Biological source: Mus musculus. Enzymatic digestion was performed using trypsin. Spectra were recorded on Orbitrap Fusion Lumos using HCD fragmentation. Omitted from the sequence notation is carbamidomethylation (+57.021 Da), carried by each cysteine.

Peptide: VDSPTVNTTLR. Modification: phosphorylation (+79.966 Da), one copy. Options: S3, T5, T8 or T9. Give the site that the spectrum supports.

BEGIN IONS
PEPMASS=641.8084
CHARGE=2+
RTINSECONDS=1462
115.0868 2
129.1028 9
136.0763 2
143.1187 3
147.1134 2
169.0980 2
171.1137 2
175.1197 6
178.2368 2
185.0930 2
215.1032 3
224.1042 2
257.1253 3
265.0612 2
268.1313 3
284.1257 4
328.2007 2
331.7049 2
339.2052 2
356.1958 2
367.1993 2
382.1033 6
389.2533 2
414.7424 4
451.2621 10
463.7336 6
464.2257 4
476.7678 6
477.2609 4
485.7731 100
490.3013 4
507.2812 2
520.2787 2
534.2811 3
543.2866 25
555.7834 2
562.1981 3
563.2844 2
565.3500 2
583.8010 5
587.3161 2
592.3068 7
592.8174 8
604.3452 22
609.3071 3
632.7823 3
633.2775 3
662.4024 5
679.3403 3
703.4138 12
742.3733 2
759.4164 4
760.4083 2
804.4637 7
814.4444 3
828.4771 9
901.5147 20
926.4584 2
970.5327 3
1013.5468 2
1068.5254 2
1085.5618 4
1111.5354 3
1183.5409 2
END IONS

A modification at S3 accounts for y8²⁺ at 451.2621, y7 at 804.4637 and y8 at 901.5147, whereas one at T5 does not. S3, not T8, is consistent with y5 at 604.3452, y6 at 703.4138 and y8 at 901.5147. The modification must be on S3, not on T9, to fit y5 at 604.3452, y6 at 703.4138 and y8 at 901.5147. Assigned site S3: VDS[Phospho]PTVNTTLR.

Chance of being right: 0.99
Assignments: 485.7731 (y9-H3PO4²⁺), 543.2866 (y10-H3PO4²⁺), 604.3452 (y5), 901.5147 (y8), 703.4138 (y6), 451.2621 (y8²⁺), 592.8174 (precursor-H3PO4²⁺), 804.4637 (y7), 382.1033 (b3), 175.1197 (y1), 284.1257 (b3-H3PO4), 1085.5618 (y10-H3PO4), 490.3013 (y4), 970.5327 (y9-H3PO4), 215.1032 (b2), 562.1981 (b5-H2O), 389.2533 (y3), 1183.5409 (y10), 265.0612 (internal-S[Phospho]P), 587.3161 (y5-NH3)